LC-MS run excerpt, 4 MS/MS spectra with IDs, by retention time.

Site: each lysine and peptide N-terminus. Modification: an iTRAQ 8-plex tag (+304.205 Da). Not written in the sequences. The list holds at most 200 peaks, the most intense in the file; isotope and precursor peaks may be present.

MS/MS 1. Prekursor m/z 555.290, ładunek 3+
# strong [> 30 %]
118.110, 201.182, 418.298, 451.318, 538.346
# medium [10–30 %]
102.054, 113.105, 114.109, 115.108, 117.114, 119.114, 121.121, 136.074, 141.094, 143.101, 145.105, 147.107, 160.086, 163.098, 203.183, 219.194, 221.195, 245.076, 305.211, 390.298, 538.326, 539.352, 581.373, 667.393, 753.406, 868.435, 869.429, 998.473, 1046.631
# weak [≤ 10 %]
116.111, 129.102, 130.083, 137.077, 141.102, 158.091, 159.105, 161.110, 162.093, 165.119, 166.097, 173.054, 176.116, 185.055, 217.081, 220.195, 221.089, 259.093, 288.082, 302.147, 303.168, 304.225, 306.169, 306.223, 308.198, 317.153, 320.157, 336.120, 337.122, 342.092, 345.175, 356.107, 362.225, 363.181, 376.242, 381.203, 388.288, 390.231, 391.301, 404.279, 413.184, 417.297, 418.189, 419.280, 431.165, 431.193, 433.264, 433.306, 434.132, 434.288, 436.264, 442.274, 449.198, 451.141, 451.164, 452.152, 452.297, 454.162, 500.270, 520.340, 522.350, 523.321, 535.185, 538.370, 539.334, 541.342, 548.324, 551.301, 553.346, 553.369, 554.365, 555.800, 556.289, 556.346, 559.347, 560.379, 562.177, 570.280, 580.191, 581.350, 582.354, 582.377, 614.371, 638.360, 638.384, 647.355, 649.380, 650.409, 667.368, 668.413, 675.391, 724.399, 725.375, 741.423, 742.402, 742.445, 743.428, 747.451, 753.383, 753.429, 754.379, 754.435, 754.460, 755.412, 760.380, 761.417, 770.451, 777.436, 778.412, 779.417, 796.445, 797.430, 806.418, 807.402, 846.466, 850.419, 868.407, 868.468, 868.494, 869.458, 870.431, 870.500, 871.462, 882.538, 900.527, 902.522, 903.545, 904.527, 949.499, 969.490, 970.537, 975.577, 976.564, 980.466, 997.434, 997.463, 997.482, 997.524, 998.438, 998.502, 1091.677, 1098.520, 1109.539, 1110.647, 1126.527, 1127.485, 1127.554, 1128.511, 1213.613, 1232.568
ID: LYGDDEESK [0.99]
Molecular formula: C58[13C]14H114N16[15N]2O26; Bond coverage: 8 of 8; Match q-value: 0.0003; Protein match: Valine--tRNA ligase (valS, A0A097QVJ6)
Peak annotations:
* 418.298 = b1
* 538.346 = y2
* 451.318 = y1
* 118.110 = reporter
* 114.109 = reporter
* 305.211 = tag ion
* 113.105 = reporter
* 119.114 = reporter
* 136.074 = immonium Y
* 117.114 = reporter
* 121.121 = reporter
* 115.108 = reporter
* 390.298 = a1
* 539.352 = y2 isotope
* 868.435 = b5
* 667.393 = y3
* 102.054 = immonium E
* 753.406 = b4
* 116.111 = reporter
* 581.350 = b2
* 778.412 = y4-H2O
* 288.082 = int(GDD)
* 649.380 = y3-H2O
* 638.384 = b3
* 520.340 = y2-H2O
* 137.077 = immonium Y isotope
* 336.120 = int(YGD)
* 553.369 = a2
* 850.419 = b5-H2O
* 434.288 = y1-NH3
* 997.482 = b6
* 391.301 = a1 isotope
* 796.445 = y4
* 779.417 = y4-H2O isotope
* 1098.520 = a7
* 433.306 = y1-H2O
* 1126.527 = b7

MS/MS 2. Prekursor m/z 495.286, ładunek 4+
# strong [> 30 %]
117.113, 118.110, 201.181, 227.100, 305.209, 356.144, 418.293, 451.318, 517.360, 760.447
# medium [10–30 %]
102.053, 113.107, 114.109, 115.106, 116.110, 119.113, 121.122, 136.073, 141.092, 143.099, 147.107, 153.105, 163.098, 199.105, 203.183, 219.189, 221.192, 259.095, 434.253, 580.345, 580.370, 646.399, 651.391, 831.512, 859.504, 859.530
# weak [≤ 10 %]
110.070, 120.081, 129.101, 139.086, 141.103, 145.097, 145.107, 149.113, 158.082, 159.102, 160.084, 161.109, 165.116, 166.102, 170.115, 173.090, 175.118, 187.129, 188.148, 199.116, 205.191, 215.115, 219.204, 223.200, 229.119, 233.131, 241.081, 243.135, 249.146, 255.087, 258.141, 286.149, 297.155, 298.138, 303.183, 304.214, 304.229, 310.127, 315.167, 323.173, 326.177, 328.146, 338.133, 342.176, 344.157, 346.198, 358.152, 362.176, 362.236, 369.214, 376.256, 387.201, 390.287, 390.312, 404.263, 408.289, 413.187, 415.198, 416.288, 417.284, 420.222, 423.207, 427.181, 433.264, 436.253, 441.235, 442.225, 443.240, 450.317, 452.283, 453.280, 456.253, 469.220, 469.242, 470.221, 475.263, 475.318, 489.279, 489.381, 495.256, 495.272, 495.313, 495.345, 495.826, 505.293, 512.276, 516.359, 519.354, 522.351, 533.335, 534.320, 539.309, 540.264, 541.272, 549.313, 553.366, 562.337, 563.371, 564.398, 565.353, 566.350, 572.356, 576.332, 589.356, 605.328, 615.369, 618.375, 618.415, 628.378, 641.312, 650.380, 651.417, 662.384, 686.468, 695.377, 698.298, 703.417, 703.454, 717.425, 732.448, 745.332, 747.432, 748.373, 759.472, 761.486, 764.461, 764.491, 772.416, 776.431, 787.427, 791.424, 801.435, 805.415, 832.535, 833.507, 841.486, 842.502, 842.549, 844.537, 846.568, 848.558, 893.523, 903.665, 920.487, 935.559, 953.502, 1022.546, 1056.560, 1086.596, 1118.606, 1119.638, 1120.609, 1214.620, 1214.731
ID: LVEGGVPEEIAEK [0.99]
Molecular formula: C74[13C]14H148N20[15N]2O28; Bond coverage: 12 of 12; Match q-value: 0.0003; Protein match: Rubrerythrin diiron-binding domain-containing protein (TEU_07765, A0A097QUT1)
Peak annotations:
* 418.293 = b1
* 451.318 = y1
* 356.144 = int(PEE)
* 760.447 = b5
* 305.209 = tag ion
* 517.360 = b2
* 118.110 = reporter
* 117.113 = reporter
* 114.109 = reporter
* 651.391 = y3
* 113.107 = reporter
* 119.113 = reporter
* 116.110 = reporter
* 115.106 = reporter
* 121.122 = reporter
* 580.370 = y2
* 859.530 = b6
* 646.399 = b3
* 562.337 = y2-H2O
* 893.523 = y5
* 703.417 = b4
* 732.448 = a5
* 764.491 = y4
* 540.264 = int(PEEIA)
* 338.133 = int(PEE-H2O)
* 618.415 = a3
* 1022.546 = y6
* 772.416 = y12-NH3^2

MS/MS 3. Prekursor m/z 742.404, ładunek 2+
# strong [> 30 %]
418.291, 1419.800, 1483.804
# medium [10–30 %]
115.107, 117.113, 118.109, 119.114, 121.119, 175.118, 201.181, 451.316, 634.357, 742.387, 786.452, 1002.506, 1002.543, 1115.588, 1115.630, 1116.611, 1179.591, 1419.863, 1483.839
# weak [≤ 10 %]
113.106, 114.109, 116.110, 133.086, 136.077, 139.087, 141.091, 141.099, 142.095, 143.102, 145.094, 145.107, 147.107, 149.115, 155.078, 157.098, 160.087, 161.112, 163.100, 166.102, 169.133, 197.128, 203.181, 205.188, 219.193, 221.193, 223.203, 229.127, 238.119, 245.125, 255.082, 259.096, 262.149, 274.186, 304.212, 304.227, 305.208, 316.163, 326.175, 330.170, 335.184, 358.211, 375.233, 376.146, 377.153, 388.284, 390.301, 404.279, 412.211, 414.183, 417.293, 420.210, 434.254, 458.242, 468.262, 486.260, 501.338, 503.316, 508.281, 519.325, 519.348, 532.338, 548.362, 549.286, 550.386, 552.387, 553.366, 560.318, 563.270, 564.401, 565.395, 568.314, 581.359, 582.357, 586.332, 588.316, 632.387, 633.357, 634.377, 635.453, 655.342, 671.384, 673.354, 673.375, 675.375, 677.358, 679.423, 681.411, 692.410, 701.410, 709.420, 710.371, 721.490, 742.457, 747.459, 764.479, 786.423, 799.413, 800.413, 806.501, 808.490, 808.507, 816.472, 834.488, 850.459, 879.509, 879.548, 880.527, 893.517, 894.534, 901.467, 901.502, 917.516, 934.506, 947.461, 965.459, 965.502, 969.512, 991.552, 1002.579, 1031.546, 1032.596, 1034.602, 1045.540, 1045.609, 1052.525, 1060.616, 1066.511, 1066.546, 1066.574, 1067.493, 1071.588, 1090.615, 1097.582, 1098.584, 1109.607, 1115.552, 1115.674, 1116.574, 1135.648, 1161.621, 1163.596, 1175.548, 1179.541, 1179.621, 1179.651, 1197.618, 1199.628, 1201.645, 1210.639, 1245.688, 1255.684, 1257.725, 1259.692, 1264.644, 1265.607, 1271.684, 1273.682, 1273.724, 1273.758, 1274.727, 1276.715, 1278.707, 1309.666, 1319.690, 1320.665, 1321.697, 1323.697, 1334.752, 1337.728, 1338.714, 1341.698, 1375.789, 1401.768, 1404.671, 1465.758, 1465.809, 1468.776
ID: LTDLSM[Oxidation]QLSR [0.90]
Molecular formula: C55[13C]7H110N17[15N]O21S; Bond coverage: 8 of 9; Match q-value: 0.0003; Protein match: Flagellar protein D (TEU_11620, A0A097QWU7)
Peak annotations:
* 1483.804 = precursor
* 418.291 = b1
* 118.109 = reporter
* 119.114 = reporter
* 121.119 = reporter
* 115.107 = reporter
* 117.113 = reporter
* 175.118 = y1
* 305.208 = tag ion
* 634.377 = b3
* 850.459 = y7
* 114.109 = reporter
* 901.467 = y8-CH4SO
* 113.106 = reporter
* 1066.511 = y9
* 747.459 = b4
* 245.125 = y2-NH3
* 116.110 = reporter
* 390.301 = a1
* 673.354 = y6-CH4SO
* 917.516 = b6-CH4SO
* 965.459 = y8
* 816.472 = b5-H2O
* 358.211 = y3-NH3
* 262.149 = y2
* 375.233 = y3
* 519.348 = b2
* 834.488 = b5
* 1245.688 = b9-CH4SO
* 1309.666 = b9
* 486.260 = y4-NH3
* 501.338 = b2-H2O
* 947.461 = y8-H2O

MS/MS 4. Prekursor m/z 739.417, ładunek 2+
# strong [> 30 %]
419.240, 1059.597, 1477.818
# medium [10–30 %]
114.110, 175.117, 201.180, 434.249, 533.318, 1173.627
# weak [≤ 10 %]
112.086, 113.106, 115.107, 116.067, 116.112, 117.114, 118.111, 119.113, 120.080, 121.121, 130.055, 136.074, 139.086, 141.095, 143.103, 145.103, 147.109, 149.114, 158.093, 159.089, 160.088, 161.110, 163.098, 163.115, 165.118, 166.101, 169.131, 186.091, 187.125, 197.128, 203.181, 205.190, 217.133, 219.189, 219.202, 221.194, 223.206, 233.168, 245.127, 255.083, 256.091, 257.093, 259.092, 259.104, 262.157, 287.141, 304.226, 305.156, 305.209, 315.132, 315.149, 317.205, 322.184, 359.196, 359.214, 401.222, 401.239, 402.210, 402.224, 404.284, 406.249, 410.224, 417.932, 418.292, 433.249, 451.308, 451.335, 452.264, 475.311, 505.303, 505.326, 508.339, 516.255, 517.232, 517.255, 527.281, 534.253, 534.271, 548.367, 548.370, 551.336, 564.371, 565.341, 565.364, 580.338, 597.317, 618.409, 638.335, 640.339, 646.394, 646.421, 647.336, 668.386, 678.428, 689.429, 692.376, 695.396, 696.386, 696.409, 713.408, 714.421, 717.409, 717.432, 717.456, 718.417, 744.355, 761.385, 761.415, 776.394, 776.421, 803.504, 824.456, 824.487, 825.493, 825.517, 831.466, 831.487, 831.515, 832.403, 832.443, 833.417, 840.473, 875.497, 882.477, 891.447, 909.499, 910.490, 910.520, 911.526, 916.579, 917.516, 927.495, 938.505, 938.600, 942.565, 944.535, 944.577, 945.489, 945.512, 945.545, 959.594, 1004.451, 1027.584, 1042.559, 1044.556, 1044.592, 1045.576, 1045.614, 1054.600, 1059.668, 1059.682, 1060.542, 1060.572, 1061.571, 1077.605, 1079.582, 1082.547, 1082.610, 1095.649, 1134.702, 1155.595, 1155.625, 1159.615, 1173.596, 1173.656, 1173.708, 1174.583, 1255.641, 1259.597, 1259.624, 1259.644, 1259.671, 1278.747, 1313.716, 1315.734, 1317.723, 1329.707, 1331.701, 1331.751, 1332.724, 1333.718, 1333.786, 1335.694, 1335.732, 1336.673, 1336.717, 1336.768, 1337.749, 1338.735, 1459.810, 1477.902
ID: EVLANLDPFR [0.99]
Molecular formula: C60[13C]7H108N17[15N]O19; Bond coverage: 9 of 9; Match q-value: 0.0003; Protein match: Uncharacterized protein (TEU_01815, A0A097QRR8)
Peak annotations:
* 419.240 = y3
* 1059.597 = b7
* 434.249 = b1
* 533.318 = b2
* 175.117 = y1
* 114.110 = reporter
* 1044.592 = y9
* 119.113 = reporter
* 115.107 = reporter
* 945.512 = y8
* 646.394 = b3
* 113.106 = reporter
* 117.114 = reporter
* 121.121 = reporter
* 402.210 = y3-NH3
* 116.112 = reporter
* 832.443 = y7
* 118.111 = reporter
* 305.156 = y2-NH3
* 831.487 = b5
* 245.127 = int(PF)
* 717.456 = b4
* 217.133 = int(PF-CO)
* 618.409 = a3
* 1042.559 = b7-NH3
* 505.326 = a2
* 944.577 = b6
* 158.093 = y1-NH3
* 761.385 = y6
* 517.232 = y4-NH3
* 322.184 = y2
* 927.495 = y8-H2O
* 916.579 = a6
* 744.355 = y6-NH3
* 516.255 = y4-H2O
* 534.271 = y4
* 112.086 = immonium R-NH3

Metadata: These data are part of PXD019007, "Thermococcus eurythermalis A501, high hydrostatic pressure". Source organism: Thermococcus eurythermalis. Quantitative proteomics of the hyperthermophilic, piezophilic archaeon Thermococcus eurythermalis A501 under extreme stresses, here high hydrostatic pressure. Cells grown at 40 MPa (at 85°C and 95°C) were compared with the optimal condition (85°C, pH 7, 2.3% NaCl, 10 MPa), using quadruplicate cultures and 8-plex iTRAQ labelling. Recorded for this sample: strain: A501; material: cells; medium: Thermococcales rich medium; genome: CP008887-CP008888. Proteins were proteolysed with trypsin. Mass spectrometer: TripleTOF 5600.